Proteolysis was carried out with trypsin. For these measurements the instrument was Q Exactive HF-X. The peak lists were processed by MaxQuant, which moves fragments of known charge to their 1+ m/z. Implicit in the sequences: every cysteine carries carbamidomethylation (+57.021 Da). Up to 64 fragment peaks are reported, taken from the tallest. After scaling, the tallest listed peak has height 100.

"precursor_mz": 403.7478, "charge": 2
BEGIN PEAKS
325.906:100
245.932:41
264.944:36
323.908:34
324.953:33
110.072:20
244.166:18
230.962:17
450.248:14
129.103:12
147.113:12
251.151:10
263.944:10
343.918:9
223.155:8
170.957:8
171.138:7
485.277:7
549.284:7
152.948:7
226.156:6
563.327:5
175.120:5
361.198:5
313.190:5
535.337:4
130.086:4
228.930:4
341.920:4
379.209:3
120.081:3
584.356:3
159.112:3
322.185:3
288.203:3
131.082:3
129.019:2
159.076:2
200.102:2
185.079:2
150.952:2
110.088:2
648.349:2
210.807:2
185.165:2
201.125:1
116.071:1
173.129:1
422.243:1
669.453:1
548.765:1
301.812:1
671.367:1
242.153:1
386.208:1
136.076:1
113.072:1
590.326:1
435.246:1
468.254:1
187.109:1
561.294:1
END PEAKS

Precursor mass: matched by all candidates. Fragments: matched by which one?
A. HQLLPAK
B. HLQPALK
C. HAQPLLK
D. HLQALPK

D
Matched fragment ions of the b and y series: 3 for A, 4 for B, 2 for C and 6 for D.

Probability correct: 99%
What each peak is:
y1: 147.113
y2: 244.166
b2: 251.151
b3: 379.209
b4: 450.248
b5: 563.327
y1-H2O: 129.103
y1-NH3: 130.086
y2-H2O: 226.156
b3-H2O: 361.198
b6-NH3++: 322.185
a2: 223.155
a5: 535.337
LQA internal: 313.190
immonium H: 110.072